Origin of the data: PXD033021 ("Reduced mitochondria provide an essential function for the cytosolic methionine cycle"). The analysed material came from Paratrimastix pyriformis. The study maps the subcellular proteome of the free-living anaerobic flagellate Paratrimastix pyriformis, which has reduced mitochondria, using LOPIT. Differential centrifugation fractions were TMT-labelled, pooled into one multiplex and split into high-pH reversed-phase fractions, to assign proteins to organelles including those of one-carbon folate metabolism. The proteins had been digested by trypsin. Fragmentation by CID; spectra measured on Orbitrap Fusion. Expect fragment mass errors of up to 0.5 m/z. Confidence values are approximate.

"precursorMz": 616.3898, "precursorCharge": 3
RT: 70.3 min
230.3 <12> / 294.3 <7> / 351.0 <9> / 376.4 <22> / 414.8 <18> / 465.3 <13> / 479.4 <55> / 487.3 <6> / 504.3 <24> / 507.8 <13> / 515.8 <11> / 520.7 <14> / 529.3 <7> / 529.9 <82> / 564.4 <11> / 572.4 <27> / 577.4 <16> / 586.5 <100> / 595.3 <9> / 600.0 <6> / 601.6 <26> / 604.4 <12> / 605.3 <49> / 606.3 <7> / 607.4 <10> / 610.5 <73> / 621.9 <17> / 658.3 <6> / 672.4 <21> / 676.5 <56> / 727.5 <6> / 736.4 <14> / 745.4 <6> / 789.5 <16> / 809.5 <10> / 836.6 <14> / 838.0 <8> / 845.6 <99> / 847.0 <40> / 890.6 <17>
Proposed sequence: [+229.1629]-K[+229.1629]IQETLATQK[+229.1629] [99%]
PTMs: a TMT 6/10/11-plex tag on the N-terminus, a TMT 6/10/11-plex tag on K1 and a TMT 6/10/11-plex tag on K10 | Precursor mass error: -1.1 ppm | Bonds covered: 8 of 9 | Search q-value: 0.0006 | Protein match: Transmembrane protein (PAPYR_2455, A0ABQ8UPB5) | Residues: 138-147 | Organism: Paratrimastix pyriformis | Measured neutral mass: 1846.148 Da
Ions assigned: {"351.0": "b(2)^2+", "376.4": "y(1)", "414.8": "b(3)^2+", "479.4": "b(4)^2+", "487.3": "y(2)-NH3", "504.3": "y(2)", "529.9": "b(5)^2+", "577.4": "b(6)-H2O^2+", "586.5": "b(6)^2+", "605.3": "y(3)", "606.3": "y(3) isotope", "610.5": "precursor-H2O^3+", "621.9": "b(7)^2+ or y(9)-H2O^2+", "658.3": "y(4)-H2O", "672.4": "b(8)^2+ or a(2)", "676.5": "y(4)", "727.5": "b(9)-H2O^2+", "736.4": "b(9)^2+", "789.5": "y(5)", "890.6": "y(6)"}